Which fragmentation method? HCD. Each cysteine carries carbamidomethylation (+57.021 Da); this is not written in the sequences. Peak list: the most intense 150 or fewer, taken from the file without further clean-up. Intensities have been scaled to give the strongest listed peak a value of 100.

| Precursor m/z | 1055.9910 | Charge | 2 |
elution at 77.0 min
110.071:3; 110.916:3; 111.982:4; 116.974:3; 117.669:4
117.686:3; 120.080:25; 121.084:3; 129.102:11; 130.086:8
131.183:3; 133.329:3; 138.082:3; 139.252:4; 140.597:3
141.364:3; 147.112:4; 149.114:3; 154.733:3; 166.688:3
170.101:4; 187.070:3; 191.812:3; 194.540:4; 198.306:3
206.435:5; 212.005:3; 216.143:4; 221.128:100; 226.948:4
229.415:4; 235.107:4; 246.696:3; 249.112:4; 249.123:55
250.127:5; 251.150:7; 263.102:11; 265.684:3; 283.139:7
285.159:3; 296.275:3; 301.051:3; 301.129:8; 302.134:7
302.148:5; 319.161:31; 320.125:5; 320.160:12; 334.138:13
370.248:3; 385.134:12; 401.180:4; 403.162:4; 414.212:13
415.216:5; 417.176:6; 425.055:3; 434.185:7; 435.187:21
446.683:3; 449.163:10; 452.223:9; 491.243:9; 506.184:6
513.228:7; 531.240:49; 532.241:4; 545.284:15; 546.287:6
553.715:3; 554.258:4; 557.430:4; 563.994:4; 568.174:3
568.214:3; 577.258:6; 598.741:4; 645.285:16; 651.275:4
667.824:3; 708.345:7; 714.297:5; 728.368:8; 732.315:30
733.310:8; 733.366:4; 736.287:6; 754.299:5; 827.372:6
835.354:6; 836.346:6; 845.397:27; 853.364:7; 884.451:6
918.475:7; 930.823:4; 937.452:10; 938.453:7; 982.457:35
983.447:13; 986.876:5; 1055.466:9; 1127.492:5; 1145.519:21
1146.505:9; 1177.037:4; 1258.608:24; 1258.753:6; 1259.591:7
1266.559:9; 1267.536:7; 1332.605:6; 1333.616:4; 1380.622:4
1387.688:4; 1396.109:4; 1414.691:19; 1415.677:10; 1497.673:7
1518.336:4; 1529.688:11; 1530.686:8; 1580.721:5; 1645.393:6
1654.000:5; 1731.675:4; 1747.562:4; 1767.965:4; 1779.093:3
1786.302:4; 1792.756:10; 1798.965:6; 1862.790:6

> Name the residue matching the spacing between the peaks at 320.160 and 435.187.
That is a gap of 115.027, so it matches aspartate (D) (residue mass 115.027).

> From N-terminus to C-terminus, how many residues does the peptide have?
It has 19 residues.

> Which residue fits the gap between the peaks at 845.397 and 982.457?
Observed 137.060, residue mass 137.059, matched to histidine (H).

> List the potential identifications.
* TFADFDGVLYHISNPN[Deamidated]GDK	99%

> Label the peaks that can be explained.
| m/z | ion |
|---|---|
| 110.071 | immonium H |
| 120.080 | immonium F |
| 121.084 | immonium F+i |
| 129.102 | y1-18 |
| 130.086 | y1-17 |
| 147.112 | y1 |
| 187.070 | int. AD |
| 221.128 | a2 |
| 235.107 | int. DF-28 |
| 249.123 | b2 |
| 250.127 | b2+i |
| 251.150 | int. HI |
| 263.102 | int. DF |
| 301.129 | int. YH |
| 302.148 | b3-18 |
| 319.161 | y3 |
| 320.125 | int. FDG |
| 320.160 | b3 |
| 334.138 | int. FAD |
| 385.134 | int. PN[Deamidated]GD |
| 414.212 | int. LYH |
| 415.216 | int. LYH+i |
| 417.176 | b4-18 |
| 434.185 | y4 |
| 435.187 | b4 |
| 449.163 | int. ADFD |
| 452.223 | int. HISN |
| 513.228 | y5-18 |
| 531.240 | y5 |
| 532.241 | y5+i |
| 645.285 | y6 |
| 714.297 | y7-18 |
| 732.315 | y7 |
| 736.287 | b7-18 |
| 754.299 | b7 |
| 835.354 | b8-18 |
| 845.397 | y8 |
| 853.364 | b8 |
| 982.457 | y9 |
| 1145.519 | y10 |
| 1258.608 | y11 |
| 1414.691 | y13 |
| 1580.721 | b14 |

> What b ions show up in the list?
b2, b3, b4, b7, b8 and b14.

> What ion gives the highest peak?
m/z 221.128 is due to a2, that is, the first 2 residues (TF), charge 1+, minus CO.